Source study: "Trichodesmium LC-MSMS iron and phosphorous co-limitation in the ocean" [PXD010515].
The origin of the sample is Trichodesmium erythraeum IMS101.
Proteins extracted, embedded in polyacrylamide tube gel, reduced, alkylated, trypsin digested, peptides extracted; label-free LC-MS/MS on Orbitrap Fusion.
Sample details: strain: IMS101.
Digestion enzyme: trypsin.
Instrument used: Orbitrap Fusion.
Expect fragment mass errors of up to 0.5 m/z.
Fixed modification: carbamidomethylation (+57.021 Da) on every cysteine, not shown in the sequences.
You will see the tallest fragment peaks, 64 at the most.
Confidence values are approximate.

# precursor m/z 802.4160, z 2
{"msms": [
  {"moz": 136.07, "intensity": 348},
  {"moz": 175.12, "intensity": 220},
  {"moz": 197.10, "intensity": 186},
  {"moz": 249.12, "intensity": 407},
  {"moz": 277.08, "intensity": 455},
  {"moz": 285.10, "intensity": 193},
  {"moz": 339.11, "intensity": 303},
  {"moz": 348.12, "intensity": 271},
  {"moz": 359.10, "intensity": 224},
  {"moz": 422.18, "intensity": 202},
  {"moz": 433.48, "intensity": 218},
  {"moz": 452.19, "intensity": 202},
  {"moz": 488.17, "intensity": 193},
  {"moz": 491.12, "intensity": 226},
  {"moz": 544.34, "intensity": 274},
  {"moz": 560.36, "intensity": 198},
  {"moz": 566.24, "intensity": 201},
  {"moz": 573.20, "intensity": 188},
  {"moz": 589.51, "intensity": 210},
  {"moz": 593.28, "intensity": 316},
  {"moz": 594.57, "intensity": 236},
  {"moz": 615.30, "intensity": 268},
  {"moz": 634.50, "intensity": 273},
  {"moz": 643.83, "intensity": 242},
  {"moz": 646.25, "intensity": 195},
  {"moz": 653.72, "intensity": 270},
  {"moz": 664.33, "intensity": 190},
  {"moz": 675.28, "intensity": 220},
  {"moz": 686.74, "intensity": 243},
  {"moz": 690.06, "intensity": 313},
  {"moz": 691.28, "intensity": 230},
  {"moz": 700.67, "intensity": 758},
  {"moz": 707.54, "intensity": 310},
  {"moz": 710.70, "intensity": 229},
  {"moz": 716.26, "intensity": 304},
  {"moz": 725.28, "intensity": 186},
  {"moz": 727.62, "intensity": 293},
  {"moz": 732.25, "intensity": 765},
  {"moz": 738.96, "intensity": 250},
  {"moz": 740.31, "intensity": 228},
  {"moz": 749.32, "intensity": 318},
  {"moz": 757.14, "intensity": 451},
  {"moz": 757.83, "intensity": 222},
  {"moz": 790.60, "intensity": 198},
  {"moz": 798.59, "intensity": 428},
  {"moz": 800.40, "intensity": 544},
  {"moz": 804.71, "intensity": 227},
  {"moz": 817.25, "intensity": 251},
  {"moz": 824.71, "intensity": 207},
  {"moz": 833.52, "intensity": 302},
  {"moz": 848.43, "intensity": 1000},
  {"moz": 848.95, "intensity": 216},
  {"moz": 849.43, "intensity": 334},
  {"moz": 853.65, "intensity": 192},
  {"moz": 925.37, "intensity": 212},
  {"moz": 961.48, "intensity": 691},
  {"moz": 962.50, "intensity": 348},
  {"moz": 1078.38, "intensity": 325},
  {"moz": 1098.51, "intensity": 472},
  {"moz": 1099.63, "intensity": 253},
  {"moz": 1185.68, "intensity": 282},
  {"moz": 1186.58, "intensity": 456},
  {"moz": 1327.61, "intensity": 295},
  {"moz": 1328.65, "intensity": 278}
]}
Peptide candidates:
  YIAASHLVNFPSER - 99%
Elemental formula: C73H110N20O21; Monoisotopic mass: 1602.8154 Da; Error: +1.3 ppm; Intensity explained: 34%; Cleavages seen: 8 of 13; Protein: PBS lyase HEAT-like repeat (Tery_0990, Q117F4); Organism: Trichodesmium erythraeum; Observed mass: 1602.817 Da; Residues the ladder does not order: Y1-I2, N9-E13
Labelled peaks: 175.12 -> y1, 249.12 -> a2, 277.08 -> b2, 348.12 -> b3, 488.17 -> y4 or b5-H2O, 593.28 -> y10++, 615.30 -> a6, 664.33 -> y12++, 732.25 -> y6-NH3, 749.32 -> y6, 848.43 -> y7, 961.48 -> y8, 962.50 -> y8 isotope, 1098.51 -> y9, 1099.63 -> y9 isotope, 1327.61 -> y12, 1328.65 -> y12 isotope